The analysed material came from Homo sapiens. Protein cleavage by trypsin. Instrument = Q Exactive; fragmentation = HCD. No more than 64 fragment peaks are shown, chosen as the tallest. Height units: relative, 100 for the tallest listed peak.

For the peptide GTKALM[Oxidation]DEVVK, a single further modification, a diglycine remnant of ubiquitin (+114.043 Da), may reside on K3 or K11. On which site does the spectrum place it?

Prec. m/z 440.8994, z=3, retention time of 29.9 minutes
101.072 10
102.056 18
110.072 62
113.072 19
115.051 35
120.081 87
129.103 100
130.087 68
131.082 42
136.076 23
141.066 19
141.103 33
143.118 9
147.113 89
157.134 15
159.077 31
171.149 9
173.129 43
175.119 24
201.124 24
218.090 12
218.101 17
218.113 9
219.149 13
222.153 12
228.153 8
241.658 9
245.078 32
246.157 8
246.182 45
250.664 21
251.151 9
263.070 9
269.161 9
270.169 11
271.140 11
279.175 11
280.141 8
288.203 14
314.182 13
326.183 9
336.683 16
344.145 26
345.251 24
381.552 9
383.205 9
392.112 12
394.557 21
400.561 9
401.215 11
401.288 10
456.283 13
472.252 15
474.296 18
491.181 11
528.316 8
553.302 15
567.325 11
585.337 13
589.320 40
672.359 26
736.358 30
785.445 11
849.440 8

Site = K3; peptide = GTK[GG]ALM[Oxidation]DEVVK. Fits K3, not K11: y1 at 147.113, y3²⁺ at 173.129 and y2 at 246.182.

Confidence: 99%
Marked peaks:
- E immonium, 102.056
- y1-H2O, 129.103
- y1-NH3, 130.087
- a2, 131.082
- b2-H2O, 141.066
- y1, 147.113
- b2, 159.077
- y3²⁺, 173.129
- y2, 246.182
- internal DEV, 344.145
- y3, 345.251
- b3-H2O, 383.205
- internal M[Oxidation]DE, 392.112
- b3, 401.215
- y4-H2O, 456.283
- b4, 472.252
- y4, 474.296
- internal M[Oxidation]DEV, 491.181
- internal TK[GG]AL, 528.316
- b5-H2O, 567.325
- b5, 585.337
- y5, 589.320
- y6-CH4SO, 672.359
- y6, 736.358
- y7-CH4SO, 785.445
- y7, 849.440